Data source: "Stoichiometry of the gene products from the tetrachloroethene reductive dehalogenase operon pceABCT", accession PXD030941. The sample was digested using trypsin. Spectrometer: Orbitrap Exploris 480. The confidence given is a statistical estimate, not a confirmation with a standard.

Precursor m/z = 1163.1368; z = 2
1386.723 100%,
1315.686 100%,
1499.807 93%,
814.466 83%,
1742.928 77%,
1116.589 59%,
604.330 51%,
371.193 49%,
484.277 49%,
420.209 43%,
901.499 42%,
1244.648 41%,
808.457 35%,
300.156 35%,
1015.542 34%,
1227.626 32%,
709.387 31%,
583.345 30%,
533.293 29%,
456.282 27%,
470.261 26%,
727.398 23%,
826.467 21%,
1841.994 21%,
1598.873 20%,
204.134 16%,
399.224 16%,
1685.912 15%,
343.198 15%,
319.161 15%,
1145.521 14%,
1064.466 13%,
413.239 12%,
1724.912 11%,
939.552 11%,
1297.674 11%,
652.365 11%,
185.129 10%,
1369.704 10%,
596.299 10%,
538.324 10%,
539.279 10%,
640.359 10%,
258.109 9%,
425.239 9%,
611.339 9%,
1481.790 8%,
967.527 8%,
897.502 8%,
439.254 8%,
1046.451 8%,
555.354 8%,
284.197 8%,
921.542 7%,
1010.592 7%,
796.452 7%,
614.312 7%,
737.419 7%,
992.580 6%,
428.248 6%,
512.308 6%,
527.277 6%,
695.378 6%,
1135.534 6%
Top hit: LADALVGSVLAAQTNSPIALTDGK [99%]
Molecular formula: C101H173N27O35; Theoretical neutral mass: 2324.2587 Da; Precursor error: +0.1 ppm; Bond coverage: 20 of 23; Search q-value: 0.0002; Precursor neutral mass: 2324.259 Da; Stretches of unproven order: L1-A2, P17-I18, G23-K24
Matched peaks: b2 = 185.129 | y2 = 204.134 | int. ADA = 258.109 | int. ALV = 284.197 | b3 = 300.156 | y3 = 319.161 | a4 = 343.198 | b4 = 371.193 | int. DALV = 399.224 | y4 = 420.209 | a5 = 456.282 | b5 = 484.277 | y5 = 533.293 | a6 = 555.354 | b6 = 583.345 | y6 = 604.330 | int. PIALTD = 611.339 | y12-NH3++ = 614.312 | b8-H2O = 709.387 | b8 = 727.398 | y8-H2O = 796.452 | b9-H2O = 808.457 | y8 = 814.466 | b9 = 826.467 | y9 = 901.499 | b10-H2O = 921.542 | b10 = 939.552 | b11-H2O = 992.580 | b11 = 1010.592 | y10 = 1015.542 | y11 = 1116.589 | y12-NH3 = 1227.626 | y12 = 1244.648 | y13-H2O = 1297.674 | y13 = 1315.686 | y14-NH3 = 1369.704 | y14 = 1386.723 | y15-H2O = 1481.790 | y15 = 1499.807 | y16 = 1598.873 | y17 = 1685.912 | y18-H2O = 1724.912 | y18 = 1742.928 | y19 = 1841.994